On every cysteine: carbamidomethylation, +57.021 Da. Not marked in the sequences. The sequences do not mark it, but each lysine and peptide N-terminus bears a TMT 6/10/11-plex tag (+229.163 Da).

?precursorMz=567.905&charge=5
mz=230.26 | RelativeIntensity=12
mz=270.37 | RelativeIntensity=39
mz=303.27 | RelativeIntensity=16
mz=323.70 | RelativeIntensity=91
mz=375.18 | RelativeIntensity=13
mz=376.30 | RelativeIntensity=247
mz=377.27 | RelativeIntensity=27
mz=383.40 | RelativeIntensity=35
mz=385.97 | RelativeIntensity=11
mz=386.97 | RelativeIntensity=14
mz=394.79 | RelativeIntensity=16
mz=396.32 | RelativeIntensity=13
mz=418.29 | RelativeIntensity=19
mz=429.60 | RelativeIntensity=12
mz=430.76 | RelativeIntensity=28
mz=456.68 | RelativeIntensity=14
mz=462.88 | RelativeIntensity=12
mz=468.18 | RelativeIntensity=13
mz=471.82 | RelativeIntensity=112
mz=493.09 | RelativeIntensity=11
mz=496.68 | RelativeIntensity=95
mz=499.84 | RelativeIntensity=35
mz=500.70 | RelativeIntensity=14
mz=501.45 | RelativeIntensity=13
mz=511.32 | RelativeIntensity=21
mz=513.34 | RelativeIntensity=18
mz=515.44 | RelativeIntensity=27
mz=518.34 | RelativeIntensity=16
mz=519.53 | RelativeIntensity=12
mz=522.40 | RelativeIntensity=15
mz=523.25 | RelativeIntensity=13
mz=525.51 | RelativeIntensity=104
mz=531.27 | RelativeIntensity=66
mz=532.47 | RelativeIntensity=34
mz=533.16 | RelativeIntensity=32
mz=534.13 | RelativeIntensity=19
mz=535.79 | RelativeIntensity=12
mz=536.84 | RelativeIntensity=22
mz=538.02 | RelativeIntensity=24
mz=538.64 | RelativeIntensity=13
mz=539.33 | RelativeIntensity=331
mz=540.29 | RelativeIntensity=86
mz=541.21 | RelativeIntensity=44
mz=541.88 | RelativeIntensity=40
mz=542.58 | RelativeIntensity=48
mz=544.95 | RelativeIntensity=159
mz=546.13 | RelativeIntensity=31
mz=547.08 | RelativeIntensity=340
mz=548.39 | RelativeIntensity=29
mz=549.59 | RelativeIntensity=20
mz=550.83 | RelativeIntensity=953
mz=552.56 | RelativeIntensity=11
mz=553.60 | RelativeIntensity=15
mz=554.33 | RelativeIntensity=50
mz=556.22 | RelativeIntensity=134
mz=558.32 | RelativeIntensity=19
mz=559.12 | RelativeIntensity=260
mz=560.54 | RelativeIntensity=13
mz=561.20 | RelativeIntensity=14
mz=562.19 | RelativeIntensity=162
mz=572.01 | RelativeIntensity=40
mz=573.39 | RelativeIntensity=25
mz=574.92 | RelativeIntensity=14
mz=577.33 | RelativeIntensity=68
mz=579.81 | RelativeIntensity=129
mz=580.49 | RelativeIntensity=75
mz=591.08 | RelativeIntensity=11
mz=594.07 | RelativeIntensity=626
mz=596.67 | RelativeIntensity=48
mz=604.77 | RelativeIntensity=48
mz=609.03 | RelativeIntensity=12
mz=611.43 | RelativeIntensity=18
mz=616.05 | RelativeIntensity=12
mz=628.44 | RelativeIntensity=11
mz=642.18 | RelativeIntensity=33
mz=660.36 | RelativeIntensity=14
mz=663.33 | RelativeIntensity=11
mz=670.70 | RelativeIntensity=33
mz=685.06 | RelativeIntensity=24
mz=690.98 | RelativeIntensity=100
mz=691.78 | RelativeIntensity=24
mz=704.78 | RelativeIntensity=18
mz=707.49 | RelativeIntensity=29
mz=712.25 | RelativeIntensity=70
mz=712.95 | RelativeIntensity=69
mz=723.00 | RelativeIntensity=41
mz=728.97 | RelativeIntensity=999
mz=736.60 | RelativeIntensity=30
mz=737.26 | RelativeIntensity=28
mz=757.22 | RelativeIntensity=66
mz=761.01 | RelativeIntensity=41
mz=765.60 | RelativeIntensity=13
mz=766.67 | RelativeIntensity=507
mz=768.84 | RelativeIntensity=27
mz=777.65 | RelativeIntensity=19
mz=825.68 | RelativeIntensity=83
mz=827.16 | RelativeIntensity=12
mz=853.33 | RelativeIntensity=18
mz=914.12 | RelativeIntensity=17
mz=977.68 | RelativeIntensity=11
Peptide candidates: {"TSLPHFHHPETTRPDSNIYK": 0.99}
Formula: C122[13C]8H197N33[15N]2O36
Bond coverage: 7 of 19
Protein: Dematin (Dmtn, Q9WV69)
Protein positions: 123-142
Taxon: Mus musculus
Precursor neutral mass: 2834.489 Da
Explained peaks:
| m/z | ion |
|---|---|
| 376.30 | y1 |
| 539.33 | y2 |
| 825.68 | y12^2 |
| 550.83 | y12^3 |
| 531.27 | b3 |
| 525.51 | b7^2 |
| 594.07 | b8^2 |
| 471.82 | b10^3 |
| 728.97 | b17^3 |
| 690.98 | b16^3 or y15^3 |
| 766.67 | y4 or b18^3 |
| 377.27 | y1 isotope |
| 540.29 | y2 isotope |

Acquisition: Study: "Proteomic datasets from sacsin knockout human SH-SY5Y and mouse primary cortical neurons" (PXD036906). The biological material was derived from Mus musculus. Digested with trypsin. Dissociation method: CID. The fragment scans are low resolution (about ±0.5 m/z).